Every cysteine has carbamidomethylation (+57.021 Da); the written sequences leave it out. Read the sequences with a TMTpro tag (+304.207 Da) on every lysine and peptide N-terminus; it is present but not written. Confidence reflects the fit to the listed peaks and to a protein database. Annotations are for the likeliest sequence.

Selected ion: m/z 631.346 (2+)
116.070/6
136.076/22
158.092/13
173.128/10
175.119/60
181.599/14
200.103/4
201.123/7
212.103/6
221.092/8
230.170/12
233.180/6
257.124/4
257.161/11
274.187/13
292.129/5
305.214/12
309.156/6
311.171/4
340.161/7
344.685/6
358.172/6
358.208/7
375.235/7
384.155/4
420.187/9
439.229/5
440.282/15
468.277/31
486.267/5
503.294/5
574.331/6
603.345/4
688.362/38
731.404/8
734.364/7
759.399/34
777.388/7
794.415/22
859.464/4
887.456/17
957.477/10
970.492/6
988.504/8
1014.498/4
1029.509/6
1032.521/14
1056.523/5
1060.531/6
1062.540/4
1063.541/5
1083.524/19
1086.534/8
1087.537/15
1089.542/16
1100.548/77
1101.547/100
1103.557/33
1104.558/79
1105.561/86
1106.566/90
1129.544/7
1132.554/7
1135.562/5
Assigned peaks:
y1: 175.119
y2: 274.187
y3: 375.235
y4: 503.294
y5: 574.331
y7: 794.415
b1: 468.277
b3: 688.362
b4: 759.399
b5: 887.456
b6: 988.504
y1-NH3: 158.092
y2-NH3: 257.161
y3-NH3: 358.208
y4-NH3: 486.267
y7-NH3: 777.388
b6-H2O: 970.492
a1: 440.282
a2: 603.345
a4: 731.404
a5: 859.464
internal GAQ: 257.124
internal YGA: 292.129
internal GAQT: 358.172
internal YGAQ: 420.187
Imm-Y: 136.076
cleaved tag: 305.214
Proposed sequence: YYGAQTVR
Posterior probability: 99%
Formula: C51[13C]7H89N13[15N]2O16 | Matched intensity: 35% | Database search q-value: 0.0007 | Species: Mus musculus | Observed mass: 1260.677 Da | Stretches of unproven order: Y2-G3

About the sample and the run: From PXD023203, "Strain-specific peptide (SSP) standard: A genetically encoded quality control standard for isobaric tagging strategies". Sample origin: Mus musculus. Conditions of this sample: material: liver; mixed channels: liver from 8 mouse strains (129S1/SvImJ, A/J, C57BL/6J, CAST/EiJ, NOD/ShiLtJ, NZO/HlLtJ, PWK/PhJ, WSB/EiJ). Cleavage enzyme: trypsin. Instrument = Orbitrap Eclipse; fragmentation = HCD.